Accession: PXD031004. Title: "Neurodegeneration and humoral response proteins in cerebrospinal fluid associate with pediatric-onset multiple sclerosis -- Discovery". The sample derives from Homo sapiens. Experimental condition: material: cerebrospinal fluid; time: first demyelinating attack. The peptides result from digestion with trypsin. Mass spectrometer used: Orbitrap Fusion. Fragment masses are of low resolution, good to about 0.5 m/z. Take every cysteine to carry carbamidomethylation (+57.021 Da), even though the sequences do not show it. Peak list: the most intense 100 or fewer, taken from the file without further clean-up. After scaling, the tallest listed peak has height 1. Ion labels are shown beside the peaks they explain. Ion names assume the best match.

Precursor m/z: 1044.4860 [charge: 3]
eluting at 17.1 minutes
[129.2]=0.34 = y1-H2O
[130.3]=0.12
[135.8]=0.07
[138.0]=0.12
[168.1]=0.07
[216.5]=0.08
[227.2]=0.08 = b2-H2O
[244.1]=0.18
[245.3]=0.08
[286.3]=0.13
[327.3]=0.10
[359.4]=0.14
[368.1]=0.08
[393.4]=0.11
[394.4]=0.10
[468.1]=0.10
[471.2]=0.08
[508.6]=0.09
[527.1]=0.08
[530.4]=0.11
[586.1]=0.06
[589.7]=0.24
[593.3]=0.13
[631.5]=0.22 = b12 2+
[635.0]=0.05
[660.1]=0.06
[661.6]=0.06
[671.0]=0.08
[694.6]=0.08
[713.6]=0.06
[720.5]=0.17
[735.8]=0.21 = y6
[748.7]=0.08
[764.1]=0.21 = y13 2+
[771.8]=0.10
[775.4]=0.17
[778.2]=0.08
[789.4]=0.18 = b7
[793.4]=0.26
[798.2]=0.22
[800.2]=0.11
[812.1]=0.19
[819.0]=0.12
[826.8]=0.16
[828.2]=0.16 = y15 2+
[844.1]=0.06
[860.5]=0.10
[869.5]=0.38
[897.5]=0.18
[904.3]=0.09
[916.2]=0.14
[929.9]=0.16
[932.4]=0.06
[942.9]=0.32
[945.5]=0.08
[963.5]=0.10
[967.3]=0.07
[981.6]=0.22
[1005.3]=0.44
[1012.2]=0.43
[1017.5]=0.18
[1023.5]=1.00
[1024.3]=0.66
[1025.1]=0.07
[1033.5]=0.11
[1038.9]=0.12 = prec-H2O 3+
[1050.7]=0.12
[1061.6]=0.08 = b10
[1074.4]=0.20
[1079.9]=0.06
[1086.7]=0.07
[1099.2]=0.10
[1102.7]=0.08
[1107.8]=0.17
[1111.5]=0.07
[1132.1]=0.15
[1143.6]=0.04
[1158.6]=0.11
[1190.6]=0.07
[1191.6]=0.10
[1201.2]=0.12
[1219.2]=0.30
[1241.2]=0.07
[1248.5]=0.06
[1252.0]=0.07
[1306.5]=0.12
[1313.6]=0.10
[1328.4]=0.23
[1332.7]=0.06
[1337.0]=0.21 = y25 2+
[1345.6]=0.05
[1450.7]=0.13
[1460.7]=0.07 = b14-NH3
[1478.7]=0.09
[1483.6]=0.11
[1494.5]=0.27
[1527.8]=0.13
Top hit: EDSKEAEKSGEATDGARPQALPEPM[Oxidation]QESK (prob. 0.98)
Chemical formula: C127H207N37O53S; Theoretical neutral mass: 3130.4361 Da; Precursor error: +0.0 ppm; Explained intensity: 13%; Cleavages seen: 7 of 28; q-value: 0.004; Protein's organism: Homo sapiens; Measured neutral mass: 3130.436 Da